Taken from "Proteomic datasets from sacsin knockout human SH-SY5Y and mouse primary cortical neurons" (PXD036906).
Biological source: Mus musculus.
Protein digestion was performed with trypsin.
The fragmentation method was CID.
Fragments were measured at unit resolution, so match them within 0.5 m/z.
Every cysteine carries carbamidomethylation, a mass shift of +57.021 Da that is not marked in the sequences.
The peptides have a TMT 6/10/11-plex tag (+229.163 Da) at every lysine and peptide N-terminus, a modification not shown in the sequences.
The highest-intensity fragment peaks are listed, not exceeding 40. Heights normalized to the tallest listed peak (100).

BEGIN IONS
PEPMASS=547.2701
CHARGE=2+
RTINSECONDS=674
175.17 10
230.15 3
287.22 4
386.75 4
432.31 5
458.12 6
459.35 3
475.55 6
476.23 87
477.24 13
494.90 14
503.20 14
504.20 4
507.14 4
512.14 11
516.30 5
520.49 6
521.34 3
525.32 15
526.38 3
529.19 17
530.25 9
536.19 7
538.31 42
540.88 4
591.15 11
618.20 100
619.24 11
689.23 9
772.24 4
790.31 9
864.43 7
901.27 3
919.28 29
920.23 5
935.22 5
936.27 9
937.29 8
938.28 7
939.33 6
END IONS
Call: GSEDATER
Match confidence: firm
Close rivals: nothing close
Chemical formula: C40[13C]4H73N12[15N]O19
Precursor mass error: +0.6 ppm
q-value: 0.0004
Neutral mass: 1092.526 Da
Fragment matches: 175.17 is y1, 458.12 is y4-18, 476.23 is y4, 477.24 is y4 iso1, 503.20 is b3, 504.20 is b3 iso1, 538.31 is precursor-18^2, 591.15 is y5, 618.20 is b4, 619.24 is b4 iso1, 689.23 is b5, 772.24 is b6-18, 790.31 is b6, 901.27 is b7-18, 919.28 is b7, 920.23 is b7 iso1